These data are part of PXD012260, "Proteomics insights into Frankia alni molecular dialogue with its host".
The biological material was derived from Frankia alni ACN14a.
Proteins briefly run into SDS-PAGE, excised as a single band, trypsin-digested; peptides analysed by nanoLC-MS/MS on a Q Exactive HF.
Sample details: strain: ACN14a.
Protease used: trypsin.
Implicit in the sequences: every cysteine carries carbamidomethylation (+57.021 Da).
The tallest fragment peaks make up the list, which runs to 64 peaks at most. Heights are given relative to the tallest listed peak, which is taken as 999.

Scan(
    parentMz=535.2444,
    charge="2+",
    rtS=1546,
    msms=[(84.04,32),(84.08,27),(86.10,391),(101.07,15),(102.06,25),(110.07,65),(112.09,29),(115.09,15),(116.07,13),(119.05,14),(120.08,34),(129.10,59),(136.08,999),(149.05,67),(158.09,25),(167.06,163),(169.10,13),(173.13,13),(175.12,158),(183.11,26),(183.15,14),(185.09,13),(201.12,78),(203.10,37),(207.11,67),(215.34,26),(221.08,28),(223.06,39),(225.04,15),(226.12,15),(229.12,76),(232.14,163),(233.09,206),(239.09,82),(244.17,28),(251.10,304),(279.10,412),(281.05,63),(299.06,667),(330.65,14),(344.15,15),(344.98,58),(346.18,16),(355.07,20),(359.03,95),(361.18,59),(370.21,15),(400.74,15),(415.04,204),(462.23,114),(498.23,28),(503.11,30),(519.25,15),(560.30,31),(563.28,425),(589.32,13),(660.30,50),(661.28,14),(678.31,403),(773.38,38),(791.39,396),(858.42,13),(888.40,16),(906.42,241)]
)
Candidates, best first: {"YDLDTTEGR": "confident, 99%"}
Share of listed intensity explained: 66%
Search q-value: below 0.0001
Species: Frankia alni
Observed mass: 1068.474 Da
Order taken from the database: none
Peak identities: {"Imm-E-H2O": 84.04, "Imm-L/I": 86.10, "Imm-E": 102.06, "Imm-R-NH3": 112.09, "Imm-Y": 136.08, "y(1)-NH3": 158.09, "y(1)": 175.12, "internal-TT-H2O": 185.09, "internal-DL-CO": 201.12, "internal-TT": 203.10, "internal-DL": 229.12, "y(2)": 232.14, "a(2)": 251.10, "b(2)": 279.10, "y(6)-H2O²⁺": 330.65, "y(3)": 361.18, "y(4)": 462.23, "y(5)": 563.28, "y(6)-H2O": 660.30, "y(6)-NH3": 661.28, "y(6)": 678.31, "y(7)-H2O": 773.38, "y(7)": 791.39, "y(8)-H2O": 888.40, "y(8)": 906.42}